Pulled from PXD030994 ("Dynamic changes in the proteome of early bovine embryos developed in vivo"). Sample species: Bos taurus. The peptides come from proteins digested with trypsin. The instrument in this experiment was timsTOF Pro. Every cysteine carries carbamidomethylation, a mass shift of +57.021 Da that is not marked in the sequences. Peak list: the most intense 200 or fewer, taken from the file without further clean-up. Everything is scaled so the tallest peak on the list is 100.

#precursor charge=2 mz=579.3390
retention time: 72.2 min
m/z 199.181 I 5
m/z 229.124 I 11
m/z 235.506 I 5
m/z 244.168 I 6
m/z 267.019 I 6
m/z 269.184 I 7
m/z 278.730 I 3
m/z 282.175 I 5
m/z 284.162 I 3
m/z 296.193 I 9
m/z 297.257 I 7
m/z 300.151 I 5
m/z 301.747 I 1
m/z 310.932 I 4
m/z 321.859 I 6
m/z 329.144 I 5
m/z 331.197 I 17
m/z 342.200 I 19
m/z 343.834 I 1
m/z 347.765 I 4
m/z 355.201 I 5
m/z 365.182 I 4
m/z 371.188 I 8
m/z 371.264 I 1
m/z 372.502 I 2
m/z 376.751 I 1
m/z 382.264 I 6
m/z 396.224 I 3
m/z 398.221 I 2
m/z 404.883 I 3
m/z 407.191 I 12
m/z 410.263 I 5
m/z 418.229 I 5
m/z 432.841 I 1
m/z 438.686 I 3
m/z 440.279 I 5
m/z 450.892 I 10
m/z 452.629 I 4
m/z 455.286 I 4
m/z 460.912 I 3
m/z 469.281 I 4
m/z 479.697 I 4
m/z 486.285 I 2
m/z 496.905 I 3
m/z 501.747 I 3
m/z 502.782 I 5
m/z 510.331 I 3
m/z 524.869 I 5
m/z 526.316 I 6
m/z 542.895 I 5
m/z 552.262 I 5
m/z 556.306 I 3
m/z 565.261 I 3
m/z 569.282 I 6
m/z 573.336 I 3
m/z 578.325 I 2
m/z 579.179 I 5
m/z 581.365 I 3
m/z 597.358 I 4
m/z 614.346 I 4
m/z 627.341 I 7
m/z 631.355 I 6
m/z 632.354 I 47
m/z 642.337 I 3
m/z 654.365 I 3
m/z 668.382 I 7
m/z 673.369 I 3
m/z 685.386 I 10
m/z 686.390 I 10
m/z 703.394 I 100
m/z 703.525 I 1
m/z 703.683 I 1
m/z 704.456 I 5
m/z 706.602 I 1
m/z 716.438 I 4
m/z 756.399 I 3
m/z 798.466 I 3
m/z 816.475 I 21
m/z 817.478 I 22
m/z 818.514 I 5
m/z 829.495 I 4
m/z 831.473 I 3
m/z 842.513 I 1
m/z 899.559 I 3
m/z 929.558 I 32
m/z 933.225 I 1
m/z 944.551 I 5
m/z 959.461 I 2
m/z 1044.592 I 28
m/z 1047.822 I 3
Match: LDLLATLSSPK
Probability correct: 99%
Modified residues: none
Explained intensity: 51%
Cleavages seen: 8 of 10
Species: Bos taurus
Observed mass: 1156.663 Da
Order not shown by the fragments: T6-L7, P10-K11
Fragment annotation:
  244.168 y2
  331.197 y3
  418.229 y4
  632.354 y6
  703.394 y7
  816.475 y8
  929.558 y9
  1044.592 y10
  342.200 b3
  455.286 b4
  526.316 b5
  614.346 y6-H2O
  685.386 y7-H2O
  798.466 y8-H2O
  817.478 y8 M+1